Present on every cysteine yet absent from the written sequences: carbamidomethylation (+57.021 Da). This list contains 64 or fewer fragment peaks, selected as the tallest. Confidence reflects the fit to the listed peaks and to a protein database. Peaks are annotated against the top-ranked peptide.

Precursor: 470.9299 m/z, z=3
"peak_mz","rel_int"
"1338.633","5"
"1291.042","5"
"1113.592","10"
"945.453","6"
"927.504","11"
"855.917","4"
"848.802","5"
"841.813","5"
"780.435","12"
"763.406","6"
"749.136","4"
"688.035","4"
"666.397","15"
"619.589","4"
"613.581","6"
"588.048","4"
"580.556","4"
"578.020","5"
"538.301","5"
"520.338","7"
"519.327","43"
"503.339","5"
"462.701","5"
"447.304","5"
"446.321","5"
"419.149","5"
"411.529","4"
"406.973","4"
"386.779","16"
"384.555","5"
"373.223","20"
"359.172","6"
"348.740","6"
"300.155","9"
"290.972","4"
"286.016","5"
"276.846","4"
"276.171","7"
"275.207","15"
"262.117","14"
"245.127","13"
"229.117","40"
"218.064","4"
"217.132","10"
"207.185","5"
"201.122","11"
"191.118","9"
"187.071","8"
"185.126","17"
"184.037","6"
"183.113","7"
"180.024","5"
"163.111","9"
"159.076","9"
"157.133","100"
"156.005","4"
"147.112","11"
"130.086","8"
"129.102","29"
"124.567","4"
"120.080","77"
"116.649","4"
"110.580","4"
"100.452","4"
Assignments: 157.133 -> a2, 120.080 -> immonium F, 519.327 -> y4, 229.117 -> internal-LD, 129.102 -> y1-H2O, 373.223 -> internal-PFK, 185.126 -> b2, 275.207 -> y2, 666.397 -> y5, 262.117 -> internal-FN, 245.127 -> internal-FP, 780.435 -> y6, 147.112 -> y1, 201.122 -> internal-LD-CO, 927.504 -> y7, 217.132 -> internal-FP-CO, 300.155 -> internal-LDA, 159.076 -> internal-DA-CO, 130.086 -> y1-NH3, 187.071 -> internal-DA, 276.171 -> internal-FK, 763.406 -> y6-NH3, 359.172 -> internal-NFP
ID: ALLDAFNFPFKK
Confidence: 99%
Modifications: none | Bonds covered: 7 of 11 | Precursor neutral mass: 1409.768 Da | Stretches of unproven order: A1-L2, L3-A5, P9-F10

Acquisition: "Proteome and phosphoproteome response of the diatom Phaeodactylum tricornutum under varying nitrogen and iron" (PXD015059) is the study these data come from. The protease here was trypsin. MS/MS acquired on LTQ Orbitrap Velos.